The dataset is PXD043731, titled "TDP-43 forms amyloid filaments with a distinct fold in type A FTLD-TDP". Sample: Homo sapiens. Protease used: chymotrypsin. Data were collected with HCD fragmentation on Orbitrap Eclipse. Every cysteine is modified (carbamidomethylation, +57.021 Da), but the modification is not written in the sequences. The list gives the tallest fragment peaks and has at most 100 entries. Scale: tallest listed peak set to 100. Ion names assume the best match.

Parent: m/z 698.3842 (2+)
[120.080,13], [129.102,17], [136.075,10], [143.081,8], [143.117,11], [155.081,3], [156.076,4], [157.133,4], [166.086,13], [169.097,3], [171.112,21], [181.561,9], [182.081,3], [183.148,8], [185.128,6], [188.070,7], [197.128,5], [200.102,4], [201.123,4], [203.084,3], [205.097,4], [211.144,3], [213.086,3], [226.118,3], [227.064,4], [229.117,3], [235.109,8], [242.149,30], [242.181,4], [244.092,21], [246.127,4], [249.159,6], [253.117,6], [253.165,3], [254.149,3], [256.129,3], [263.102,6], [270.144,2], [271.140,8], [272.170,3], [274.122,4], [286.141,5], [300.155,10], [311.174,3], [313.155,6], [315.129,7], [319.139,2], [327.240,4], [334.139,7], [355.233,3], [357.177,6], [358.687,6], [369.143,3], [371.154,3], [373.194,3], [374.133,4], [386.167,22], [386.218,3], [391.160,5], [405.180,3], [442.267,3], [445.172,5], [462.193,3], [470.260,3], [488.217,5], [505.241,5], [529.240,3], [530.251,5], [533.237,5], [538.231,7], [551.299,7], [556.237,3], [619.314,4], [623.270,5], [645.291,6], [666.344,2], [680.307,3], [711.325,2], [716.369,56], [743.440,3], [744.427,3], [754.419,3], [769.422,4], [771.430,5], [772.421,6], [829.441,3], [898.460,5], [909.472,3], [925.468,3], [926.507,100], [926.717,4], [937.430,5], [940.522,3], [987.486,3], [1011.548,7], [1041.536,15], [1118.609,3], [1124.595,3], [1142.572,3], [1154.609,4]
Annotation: y6 619.314; y7 +P 716.369; y7²⁺ 358.687; y9 +PI 926.507; y10 +D 1041.536; y11 +L 1154.609; b2 +GL 171.112; b3 +A 242.149; b4 +L 355.233; b5 +D 470.260; y9-NH3 909.472; b11-NH3²⁺ 551.299; a2 143.117; a4 327.240; a5 442.267; int ALD 300.155
Putative peptide: GLALDPIPGRQSTA, 99%
Mods: none; Precursor mass error: +1.5 ppm; Share of listed intensity explained: 39%; Backbone bonds with an ion: 6 of 13; Taxon: Homo sapiens; Specificity: one end was not made by the enzyme; Order taken from the database: G1-L2, P6-I7, G9-A14